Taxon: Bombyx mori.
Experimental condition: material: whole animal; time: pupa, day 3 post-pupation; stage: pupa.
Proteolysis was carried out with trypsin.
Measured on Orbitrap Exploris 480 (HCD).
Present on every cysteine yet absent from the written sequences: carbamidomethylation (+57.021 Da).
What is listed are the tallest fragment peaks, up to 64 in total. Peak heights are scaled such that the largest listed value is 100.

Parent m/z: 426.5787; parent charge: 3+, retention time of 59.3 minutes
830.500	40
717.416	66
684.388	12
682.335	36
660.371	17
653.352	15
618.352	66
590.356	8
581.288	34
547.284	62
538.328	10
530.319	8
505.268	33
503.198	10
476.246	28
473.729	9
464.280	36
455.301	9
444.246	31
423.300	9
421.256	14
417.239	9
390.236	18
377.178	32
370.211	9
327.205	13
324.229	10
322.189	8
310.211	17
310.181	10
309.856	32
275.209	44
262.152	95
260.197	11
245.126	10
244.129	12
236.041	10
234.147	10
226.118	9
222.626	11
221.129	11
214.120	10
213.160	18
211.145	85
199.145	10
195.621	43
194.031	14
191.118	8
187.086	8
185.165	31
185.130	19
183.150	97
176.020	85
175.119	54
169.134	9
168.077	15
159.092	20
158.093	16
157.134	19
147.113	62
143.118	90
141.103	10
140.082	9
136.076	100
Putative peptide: YKGGVLLAVDSR
Conf.: 0.99
Modifications: none | Theoretical neutral mass: 1276.7139 Da | Protein match: Proteasome subunit beta (A0A8R2AI95) | Protein positions: 81-92 | Taxon: Bombyx mori | Precursor neutral mass: 1276.714 Da | Residues whose order the peaks leave open: Y1-L6
Ions assigned: 136.076 is imm Y, 262.152 is y2, 547.284 is y5, 175.119 is y1, 377.178 is y3, 476.246 is y4, 660.371 is y6, 158.093 is y1-NH3, 327.205 is internal GGVL, 245.126 is y2-NH3, 214.120 is internal GGV